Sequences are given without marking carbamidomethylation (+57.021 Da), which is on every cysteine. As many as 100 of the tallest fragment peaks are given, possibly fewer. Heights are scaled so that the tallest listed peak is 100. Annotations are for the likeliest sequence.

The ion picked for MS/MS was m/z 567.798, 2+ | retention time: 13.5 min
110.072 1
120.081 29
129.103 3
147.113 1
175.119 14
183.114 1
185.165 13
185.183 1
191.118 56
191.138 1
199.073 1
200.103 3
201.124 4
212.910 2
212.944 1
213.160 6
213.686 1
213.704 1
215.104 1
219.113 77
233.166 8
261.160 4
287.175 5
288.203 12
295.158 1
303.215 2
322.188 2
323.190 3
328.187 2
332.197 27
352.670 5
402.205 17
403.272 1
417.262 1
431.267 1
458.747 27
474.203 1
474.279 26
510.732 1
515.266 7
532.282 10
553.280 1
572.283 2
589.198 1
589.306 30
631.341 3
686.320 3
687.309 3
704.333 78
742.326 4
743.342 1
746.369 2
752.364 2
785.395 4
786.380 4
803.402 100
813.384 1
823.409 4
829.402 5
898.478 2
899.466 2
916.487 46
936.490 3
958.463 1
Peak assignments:
imm(F)	120.081
y(1)	175.119
int IV-CO	185.165
a(2)	191.118
int IV	213.160
int VD	215.104
b(2)	219.113
int FI-CO	233.166
int FI	261.160
y(5)(2+)	295.158
y(2)	303.215
int IVD	328.187
b(3)	332.197
y(6)(2+)	352.670
y(7)(2+)	402.205
a(4)	403.272
y(3)	417.262
b(4)	431.267
y(8)(2+)	458.747
y(4)	474.279
y(9)(2+)	532.282
y(5)-NH3	572.283
y(5)	589.306
y(6)-H2O	686.320
y(6)-NH3	687.309
y(6)	704.333
y(7)-H2O	785.395
y(7)-NH3	786.380
y(7)	803.402
y(8)-H2O	898.478
y(8)-NH3	899.466
y(8)	916.487
Interpretation: AFIVDDGNKR (0.99)
Molecular formula: C49H79N15O16
Intensity explained: 88%
Bonds covered: 9 of 9
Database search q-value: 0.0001
Source protein: Neutral ceramidase (asah2, Q5W7F1)
Location: 100-109
Taxon: Danio rerio
Residues the ladder does not order: none

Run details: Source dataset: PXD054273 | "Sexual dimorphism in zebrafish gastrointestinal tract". The sample was obtained from Danio rerio. Peptides were generated by digestion with trypsin. Spectra were recorded on Q Exactive HF using HCD fragmentation.